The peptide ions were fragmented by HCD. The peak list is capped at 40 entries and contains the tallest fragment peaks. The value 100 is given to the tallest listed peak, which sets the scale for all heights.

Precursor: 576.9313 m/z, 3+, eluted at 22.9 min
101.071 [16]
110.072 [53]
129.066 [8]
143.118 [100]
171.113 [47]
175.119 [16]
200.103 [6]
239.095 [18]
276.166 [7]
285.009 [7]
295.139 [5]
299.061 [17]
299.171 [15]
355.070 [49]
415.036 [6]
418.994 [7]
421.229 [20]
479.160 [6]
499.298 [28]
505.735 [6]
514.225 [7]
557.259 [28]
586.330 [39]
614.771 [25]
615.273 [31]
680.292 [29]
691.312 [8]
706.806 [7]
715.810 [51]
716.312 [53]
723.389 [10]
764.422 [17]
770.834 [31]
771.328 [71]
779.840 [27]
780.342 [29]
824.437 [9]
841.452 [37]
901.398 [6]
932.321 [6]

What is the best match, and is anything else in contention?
{"AVQAMDC(+57.02)ETHSPQVR": 0.99}

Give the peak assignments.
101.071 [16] imm Q
110.072 [53] imm H
129.066 [8] unassigned
143.118 [100] a2
171.113 [47] b2
175.119 [16] y1
200.103 [6] internal-QA
239.095 [18] unassigned
276.166 [7] unassigned
285.009 [7] unassigned
295.139 [5] unassigned
299.061 [17] unassigned
299.171 [15] b3
355.070 [49] unassigned
415.036 [6] unassigned
418.994 [7] unassigned
421.229 [20] unassigned
479.160 [6] unassigned
499.298 [28] y4
505.735 [6] unassigned
514.225 [7] unassigned
557.259 [28] y9++
586.330 [39] y5
614.771 [25] y10++
615.273 [31] y10++ 13C
680.292 [29] y11++
691.312 [8] unassigned
706.806 [7] y12-H2O++
715.810 [51] y12++
716.312 [53] y12++ 13C
723.389 [10] y6
764.422 [17] unassigned
770.834 [31] y13-H2O++
771.328 [71] y13-NH3++
779.840 [27] y13++
780.342 [29] y13++ 13C
824.437 [9] y7
841.452 [37] unassigned
901.398 [6] unassigned
932.321 [6] unassigned

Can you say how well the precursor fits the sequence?
Compared with the calculated m/z (576.9313), the error amounts to +0.1 ppm.

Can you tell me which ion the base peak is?
m/z 143.118 is a2: the first 2 residues (AV), charge 1+, minus CO.